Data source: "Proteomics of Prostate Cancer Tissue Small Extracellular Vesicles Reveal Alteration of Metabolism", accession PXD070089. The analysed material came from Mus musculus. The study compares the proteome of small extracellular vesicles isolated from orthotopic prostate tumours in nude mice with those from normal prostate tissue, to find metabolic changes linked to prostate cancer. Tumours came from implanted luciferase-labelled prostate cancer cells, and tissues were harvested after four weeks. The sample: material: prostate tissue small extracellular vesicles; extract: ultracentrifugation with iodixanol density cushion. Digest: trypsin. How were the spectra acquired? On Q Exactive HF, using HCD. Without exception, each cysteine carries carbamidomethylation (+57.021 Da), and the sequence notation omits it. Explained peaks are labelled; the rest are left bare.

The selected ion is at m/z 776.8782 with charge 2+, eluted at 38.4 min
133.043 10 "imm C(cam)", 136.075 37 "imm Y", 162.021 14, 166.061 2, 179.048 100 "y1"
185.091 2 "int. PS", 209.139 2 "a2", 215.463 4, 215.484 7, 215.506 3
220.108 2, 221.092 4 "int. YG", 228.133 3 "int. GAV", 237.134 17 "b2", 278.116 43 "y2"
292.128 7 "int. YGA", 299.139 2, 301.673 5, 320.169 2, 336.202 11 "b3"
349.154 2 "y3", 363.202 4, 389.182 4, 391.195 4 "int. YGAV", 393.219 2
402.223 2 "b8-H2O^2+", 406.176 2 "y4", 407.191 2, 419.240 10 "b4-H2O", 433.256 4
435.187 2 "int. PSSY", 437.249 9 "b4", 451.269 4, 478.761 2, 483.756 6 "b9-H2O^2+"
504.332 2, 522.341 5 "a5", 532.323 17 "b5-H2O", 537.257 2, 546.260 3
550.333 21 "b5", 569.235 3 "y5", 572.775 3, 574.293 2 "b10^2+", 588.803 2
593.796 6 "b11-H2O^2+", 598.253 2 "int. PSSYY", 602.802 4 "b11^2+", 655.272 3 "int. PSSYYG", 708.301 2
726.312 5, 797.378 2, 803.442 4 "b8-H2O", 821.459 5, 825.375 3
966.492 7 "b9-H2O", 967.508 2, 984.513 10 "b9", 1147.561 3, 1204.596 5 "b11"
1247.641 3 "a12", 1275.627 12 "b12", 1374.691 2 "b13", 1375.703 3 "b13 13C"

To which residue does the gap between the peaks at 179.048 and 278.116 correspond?
For a gap of 99.068, the match is valine (V), with residue mass 99.068.

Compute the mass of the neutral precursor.
That works out to 1551.742 Da: (m/z − 1.00728) × 2.

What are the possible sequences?
VHVTLPSSYYGAVC
Estimated confidence: very high, 99%
Close rivals: nothing close

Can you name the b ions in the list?
b2, b3, b4, b5, b9, b10, b11, b12 and b13.

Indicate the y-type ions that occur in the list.
y1, y2, y3, y4 and y5.

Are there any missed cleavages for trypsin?
None.

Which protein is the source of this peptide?
Mucin-2 (Fcgbpl1, E9PVG8), residues 1378 to 1391.